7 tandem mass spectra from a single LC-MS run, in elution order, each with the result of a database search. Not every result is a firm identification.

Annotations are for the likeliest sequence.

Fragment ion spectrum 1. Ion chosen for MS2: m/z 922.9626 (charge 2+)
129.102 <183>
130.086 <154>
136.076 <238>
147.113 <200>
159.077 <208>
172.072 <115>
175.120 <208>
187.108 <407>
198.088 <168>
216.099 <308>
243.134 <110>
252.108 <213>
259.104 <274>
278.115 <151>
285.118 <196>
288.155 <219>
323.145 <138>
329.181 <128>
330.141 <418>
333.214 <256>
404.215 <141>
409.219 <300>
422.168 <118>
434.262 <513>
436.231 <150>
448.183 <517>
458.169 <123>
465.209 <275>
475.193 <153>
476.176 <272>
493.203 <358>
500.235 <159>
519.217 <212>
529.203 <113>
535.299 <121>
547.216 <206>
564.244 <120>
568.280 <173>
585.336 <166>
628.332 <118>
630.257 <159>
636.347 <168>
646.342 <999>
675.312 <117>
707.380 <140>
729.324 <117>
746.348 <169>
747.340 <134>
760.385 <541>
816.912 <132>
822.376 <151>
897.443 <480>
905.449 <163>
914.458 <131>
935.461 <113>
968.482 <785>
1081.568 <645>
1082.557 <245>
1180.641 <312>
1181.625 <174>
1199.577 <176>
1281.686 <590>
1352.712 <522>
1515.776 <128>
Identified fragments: y1 147.113, y2 333.214, y3 434.262, y5 646.342, y6 760.385, y7 897.443, y8 968.482, y9 1081.568, y10 1180.641, y11 1281.686, y12 1352.712, y13 1515.776, b2 159.077, b3 216.099, b4 330.141, b5 493.203, b6 564.244, b12 1199.577, y1-H2O 129.102, y1-NH3 130.086, y5-H2O 628.332, b3-H2O 198.088, b5-H2O 475.193, b5-NH3 476.176, b6-NH3 547.216, b8-H2O 746.348, b8-NH3 747.340, a5 465.209, prec-NH3(2+) 914.458, int(GN) 172.072, int(HN) 252.108, int(SGN) 259.104, int(NY) 278.115, int(TK[Carboxymethyl]) 288.155, int(AHN) 323.145, int(SGNY) 422.168, int(IAHN) 436.231, int(PDTK[Carboxymethyl]) 500.235, imm(Y) 136.076
Leading candidate: ASGNYATVIAHNPDTK[Carboxymethyl]K, probability 0.75

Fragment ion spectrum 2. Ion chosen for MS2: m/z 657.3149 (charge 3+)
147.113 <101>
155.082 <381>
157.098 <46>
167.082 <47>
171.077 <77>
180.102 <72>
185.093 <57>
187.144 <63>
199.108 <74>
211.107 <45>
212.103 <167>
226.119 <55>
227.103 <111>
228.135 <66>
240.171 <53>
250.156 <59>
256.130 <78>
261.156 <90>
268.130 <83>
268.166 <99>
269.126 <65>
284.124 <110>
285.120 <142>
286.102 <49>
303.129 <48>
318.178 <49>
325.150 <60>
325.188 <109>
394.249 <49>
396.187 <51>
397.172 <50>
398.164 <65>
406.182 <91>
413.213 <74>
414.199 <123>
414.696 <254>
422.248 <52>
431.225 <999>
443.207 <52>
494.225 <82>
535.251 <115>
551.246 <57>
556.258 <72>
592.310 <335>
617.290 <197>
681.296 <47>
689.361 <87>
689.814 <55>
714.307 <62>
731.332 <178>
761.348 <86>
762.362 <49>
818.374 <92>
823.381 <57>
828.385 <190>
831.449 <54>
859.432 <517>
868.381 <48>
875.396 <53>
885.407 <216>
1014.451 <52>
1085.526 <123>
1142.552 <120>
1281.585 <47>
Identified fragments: y1 147.113, y2 261.156, y3 318.178, y4 431.225, y6 617.290, y7 731.332, y8 828.385, y8(2+) 414.696, y9 885.407, y9(2+) 443.207, y10 1014.451, y11(2+) 556.258, y14(2+) 689.814, y17(2+) 823.381, b2 155.082, b3 268.166, b4 325.188, b7 592.310, b8 689.361, b10 859.432, b12 1085.526, b13 1142.552, y4-H2O 413.213, y4-NH3 414.199, y7-NH3 714.307, y8-NH3(2+) 406.182, y9-NH3 868.381, b3-H2O 250.156, a3 240.171, int(P[Oxidation]G) 171.077, int(PE-CO) 199.108, int(PP[Oxidation]) 211.107, int(PN) 212.103, int(PE) 227.103, int(GPP[Oxidation]) 268.130, int(GPN) 269.126, int(GPE) 284.124, int(P[Oxidation]GN) 285.120, int(GPP[Oxidation]G) 325.150, int(P[Oxidation]GPE) 397.172, int(PP[Oxidation]GPE) 494.225, int(PP[Oxidation]GPP[Oxidation]G) 535.251, int(PP[Oxidation]GPEG) 551.246
Leading candidate: GPLGPP[Oxidation]GPP[Oxidation]GPEGPNGEP[Oxidation]GNK, probability 0.70

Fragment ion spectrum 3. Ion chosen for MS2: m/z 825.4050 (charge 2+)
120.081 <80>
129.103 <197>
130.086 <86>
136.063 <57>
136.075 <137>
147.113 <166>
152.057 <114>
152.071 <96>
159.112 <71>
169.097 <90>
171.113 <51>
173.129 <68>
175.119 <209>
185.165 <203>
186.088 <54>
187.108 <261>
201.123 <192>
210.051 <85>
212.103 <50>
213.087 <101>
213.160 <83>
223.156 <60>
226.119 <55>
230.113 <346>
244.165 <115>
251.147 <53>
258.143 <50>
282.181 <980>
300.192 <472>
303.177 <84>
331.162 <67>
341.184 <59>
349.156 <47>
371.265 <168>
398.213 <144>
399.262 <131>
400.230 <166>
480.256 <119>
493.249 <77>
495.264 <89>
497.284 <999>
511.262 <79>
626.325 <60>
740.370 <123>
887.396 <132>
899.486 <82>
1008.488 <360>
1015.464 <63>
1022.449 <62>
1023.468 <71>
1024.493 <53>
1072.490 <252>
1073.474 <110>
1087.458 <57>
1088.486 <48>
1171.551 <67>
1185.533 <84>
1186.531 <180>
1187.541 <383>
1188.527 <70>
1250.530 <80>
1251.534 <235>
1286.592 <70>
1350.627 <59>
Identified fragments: y1 175.119, y3 303.177, y4 400.230, y5 497.284, y6 626.325, y7 740.370, y10 1088.486, y11 1251.534, y12 1350.627, b2 187.108, b3 300.192, b4 399.262, b9 1024.493, y5-NH3 480.256, b2-H2O 169.097, b3-H2O 282.181, a2 159.112, a4 371.265, int(SL-CO) 173.129, int(LV-CO) 185.165, int(GQ) 186.088, int(SL) 201.123, int(LV) 213.160, int(PGA) 226.119, imm(Y) 136.075
Leading candidate: VSLVYGQM[Dioxidation]NEPPGAR, probability 0.90
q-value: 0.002 | From protein: ATP synthase subunit beta, mitochondrial (atp-2, P46561) | Residues: 274-288

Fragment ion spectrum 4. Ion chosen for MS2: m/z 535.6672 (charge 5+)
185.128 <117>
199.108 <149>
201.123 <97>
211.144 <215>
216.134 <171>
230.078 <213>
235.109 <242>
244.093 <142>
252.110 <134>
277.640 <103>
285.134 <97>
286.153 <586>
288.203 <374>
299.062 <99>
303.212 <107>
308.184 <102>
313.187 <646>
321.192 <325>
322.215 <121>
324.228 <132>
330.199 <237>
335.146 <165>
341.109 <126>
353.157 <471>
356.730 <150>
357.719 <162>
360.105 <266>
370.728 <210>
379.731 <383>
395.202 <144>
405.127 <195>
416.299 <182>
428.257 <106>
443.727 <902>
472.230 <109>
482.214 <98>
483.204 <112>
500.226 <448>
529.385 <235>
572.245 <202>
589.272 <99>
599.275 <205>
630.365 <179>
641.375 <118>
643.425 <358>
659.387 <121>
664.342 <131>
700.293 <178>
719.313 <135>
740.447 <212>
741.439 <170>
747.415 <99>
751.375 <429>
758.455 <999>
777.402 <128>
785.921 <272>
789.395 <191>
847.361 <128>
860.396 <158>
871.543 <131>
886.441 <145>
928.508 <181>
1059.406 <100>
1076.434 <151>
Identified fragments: y2 303.212, y3 416.299, y4 529.385, y5 643.425, y5(2+) 322.215, y6 758.455, y6(2+) 379.731, y7 871.543, y13(2+) 785.921, b3 353.157, b4 500.226, y13-NH3(2+) 777.402, b3-H2O 335.146, b4-H2O 482.214, b4-NH3 483.204, b11-H2O(2+) 572.245, a4 472.230, int(GGD) 230.078, int(EGG) 244.093
Leading candidate: TNHFVEGGDFGNREDQIN[Deamidated]NLLRK, probability 0.90
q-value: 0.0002 | From protein: Large ribosomal subunit protein uL30 (rpl-7, O01802) | Residues: 220-242

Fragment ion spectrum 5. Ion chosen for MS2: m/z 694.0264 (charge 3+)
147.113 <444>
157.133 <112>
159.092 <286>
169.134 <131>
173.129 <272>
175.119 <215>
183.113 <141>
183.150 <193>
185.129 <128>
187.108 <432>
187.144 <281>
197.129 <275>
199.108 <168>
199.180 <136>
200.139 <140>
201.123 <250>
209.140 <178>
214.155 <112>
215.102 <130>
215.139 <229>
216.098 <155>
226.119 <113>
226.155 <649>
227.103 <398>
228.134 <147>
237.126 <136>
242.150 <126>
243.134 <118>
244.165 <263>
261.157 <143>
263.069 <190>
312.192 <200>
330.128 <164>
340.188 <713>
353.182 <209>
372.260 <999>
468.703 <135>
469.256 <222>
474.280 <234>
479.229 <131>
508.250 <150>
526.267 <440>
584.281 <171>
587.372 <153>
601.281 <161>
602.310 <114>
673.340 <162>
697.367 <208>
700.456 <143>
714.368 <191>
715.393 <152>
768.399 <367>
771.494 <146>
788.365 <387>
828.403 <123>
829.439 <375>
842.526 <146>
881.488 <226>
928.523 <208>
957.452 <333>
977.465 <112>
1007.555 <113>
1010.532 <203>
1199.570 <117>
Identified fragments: y1 147.113, y2 261.157, y4 469.256, y5 584.281, y6 697.367, y7 768.399, y8 881.488, y9 1010.532, b5 601.281, b6 714.368, b7 828.403, b8 957.452, b8(2+) 479.229, b10 1199.570
Leading candidate: K[Carboxymethyl]LEGDINELEIALDHANK, probability 0.75

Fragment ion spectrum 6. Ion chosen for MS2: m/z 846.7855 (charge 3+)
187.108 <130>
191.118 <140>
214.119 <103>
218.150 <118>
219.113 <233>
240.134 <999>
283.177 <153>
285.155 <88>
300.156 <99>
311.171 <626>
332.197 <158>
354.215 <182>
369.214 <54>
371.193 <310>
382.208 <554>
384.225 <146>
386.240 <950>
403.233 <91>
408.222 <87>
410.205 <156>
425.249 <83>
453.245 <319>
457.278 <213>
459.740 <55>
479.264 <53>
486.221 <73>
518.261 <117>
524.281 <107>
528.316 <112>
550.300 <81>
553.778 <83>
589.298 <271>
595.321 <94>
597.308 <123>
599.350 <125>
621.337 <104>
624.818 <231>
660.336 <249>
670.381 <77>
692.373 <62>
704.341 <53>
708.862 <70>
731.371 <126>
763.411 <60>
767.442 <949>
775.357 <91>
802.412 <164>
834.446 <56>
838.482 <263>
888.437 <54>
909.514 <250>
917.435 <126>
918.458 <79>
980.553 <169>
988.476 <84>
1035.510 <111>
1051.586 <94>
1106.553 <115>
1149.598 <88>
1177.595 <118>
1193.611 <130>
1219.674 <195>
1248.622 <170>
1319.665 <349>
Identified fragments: y2 218.150, y4 386.240, y5 457.278, y6 528.316, y7 599.350, y9 767.442, y9(2+) 384.225, y10 838.482, y11 909.514, y12 980.553, y13 1051.586, y15 1219.674, b2 219.113, b3 332.197, b4 403.233, b5 518.261, b9 1035.510, b10 1106.553, b10(2+) 553.778, b11 1177.595, b11(2+) 589.298, b12 1248.622, b12(2+) 624.818, b13 1319.665, b13(2+) 660.336, b14(2+) 708.862, y4-NH3 369.214, b6-H2O 597.308, a2 191.118, a11 1149.598, int(AAA) 214.119, int(AAP) 240.134, int(AAAA) 285.155, int(IAD) 300.156, int(AAAP) 311.171, int(PSK[Carboxymethyl]) 371.193, int(PAAAA) 382.208, int(PAAAAA) 453.245, int(PAAAAP) 479.264, int(DPSK[Carboxymethyl]) 486.221
Leading candidate: AFIADPSK[Carboxymethyl]FAAAAPAAAAAPAAAAPAAK, probability 0.70

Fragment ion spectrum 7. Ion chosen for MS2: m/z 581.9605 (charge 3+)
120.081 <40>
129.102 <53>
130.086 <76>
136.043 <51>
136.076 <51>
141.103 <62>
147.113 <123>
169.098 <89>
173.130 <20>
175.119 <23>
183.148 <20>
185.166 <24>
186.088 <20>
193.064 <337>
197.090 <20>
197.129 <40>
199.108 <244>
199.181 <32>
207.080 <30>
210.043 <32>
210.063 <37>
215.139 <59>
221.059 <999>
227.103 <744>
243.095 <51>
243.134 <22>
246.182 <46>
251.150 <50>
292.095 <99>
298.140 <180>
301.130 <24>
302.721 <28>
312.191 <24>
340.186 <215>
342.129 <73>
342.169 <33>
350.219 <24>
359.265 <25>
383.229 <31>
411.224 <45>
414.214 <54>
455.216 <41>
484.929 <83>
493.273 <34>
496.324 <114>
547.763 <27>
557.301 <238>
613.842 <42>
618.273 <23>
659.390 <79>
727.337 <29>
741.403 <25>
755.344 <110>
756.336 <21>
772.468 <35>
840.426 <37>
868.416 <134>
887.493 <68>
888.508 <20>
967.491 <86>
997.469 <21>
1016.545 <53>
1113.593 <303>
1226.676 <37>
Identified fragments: y1 147.113, y2 246.182, y3 359.265, y4 496.324, y5 659.390, y6 772.468, y7 887.493, y8 1016.545, y9 1113.593, y9(2+) 557.301, y10 1226.676, y10(2+) 613.842, y12(3+) 484.929, b2 221.059, b3 292.095, y1-H2O 129.102, y1-NH3 130.086, a2 193.064, int(AP-CO) 141.103, int(AP) 169.098, int(PE-CO) 199.108, int(EL-CO) 215.139, int(PE) 227.103, int(EL) 243.134, int(HL) 251.150, int(APE) 298.140, int(YH) 301.130, int(PEL) 340.186, int(PED) 342.129, int(HLV) 350.219, int(APEL) 411.224, int(LYH) 414.214, int(LPED) 455.216, int(PEDLY) 618.273, imm(Y) 136.076
Leading candidate: GM[Dioxidation]APELPEDLYHLVK, probability 0.90
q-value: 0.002 | From protein: Small ribosomal subunit protein uS15 (rps-13, P51404) | Residues: 79-93

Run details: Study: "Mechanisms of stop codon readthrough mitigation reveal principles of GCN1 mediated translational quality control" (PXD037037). The study's record names Caenorhabditis elegans and Homo sapiens. Digestion was done with trypsin. Instrument used: Q Exactive HF. Fragmentation used: HCD.